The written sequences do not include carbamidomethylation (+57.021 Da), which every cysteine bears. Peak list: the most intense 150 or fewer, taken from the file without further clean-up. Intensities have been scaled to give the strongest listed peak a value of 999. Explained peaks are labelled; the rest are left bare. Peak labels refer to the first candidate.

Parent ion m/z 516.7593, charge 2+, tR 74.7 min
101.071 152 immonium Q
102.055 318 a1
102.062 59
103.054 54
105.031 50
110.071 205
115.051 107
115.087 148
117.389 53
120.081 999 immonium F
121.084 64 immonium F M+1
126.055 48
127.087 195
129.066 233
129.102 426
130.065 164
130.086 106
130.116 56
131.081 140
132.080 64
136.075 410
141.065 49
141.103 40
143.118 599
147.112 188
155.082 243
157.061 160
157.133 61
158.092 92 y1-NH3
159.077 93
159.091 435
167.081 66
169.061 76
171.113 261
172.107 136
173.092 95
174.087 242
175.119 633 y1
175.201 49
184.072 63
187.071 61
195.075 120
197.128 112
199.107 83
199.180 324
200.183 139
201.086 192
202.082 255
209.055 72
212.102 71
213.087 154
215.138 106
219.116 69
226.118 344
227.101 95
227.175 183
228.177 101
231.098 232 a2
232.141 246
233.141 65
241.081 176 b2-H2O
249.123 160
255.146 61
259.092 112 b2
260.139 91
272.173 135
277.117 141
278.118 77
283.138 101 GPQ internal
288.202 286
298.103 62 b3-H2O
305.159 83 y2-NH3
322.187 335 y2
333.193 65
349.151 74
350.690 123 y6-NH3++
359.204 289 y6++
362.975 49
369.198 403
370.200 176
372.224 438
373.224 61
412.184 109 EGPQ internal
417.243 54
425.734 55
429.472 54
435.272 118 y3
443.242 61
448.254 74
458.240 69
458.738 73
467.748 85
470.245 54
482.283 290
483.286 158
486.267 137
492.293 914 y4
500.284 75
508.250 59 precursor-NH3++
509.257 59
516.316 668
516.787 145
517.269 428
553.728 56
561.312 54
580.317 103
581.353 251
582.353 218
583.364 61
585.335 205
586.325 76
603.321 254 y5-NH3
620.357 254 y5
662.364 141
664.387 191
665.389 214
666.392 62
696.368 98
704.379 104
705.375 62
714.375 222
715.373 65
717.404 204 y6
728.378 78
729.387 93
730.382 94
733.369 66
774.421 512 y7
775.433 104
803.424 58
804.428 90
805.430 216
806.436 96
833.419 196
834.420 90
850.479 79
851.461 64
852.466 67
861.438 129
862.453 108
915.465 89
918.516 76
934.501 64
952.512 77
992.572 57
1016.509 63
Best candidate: EEGPQGLFR (confident)
Explained intensity: 27%
Bonds covered: 7 of 8
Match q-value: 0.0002
Source protein: Solute carrier family 25 member 45 (Slc25a45, Q8CFJ7)
Position in protein: 157-165
Protein's organism: Mus musculus

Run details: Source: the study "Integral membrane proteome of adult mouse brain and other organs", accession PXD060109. The sample originates from Mus musculus. Membrane preparations extracted with 100 mM Na2CO3 pH 11, pellets solubilized in ComplexioLyte91, short SDS-PAGE, in-gel tryptic digestion; nanoLC C18 reversed-phase, LTQ Orbitrap XL (also Q Exactive HF-X), label-free quantification. Enzyme used for proteolysis: trypsin.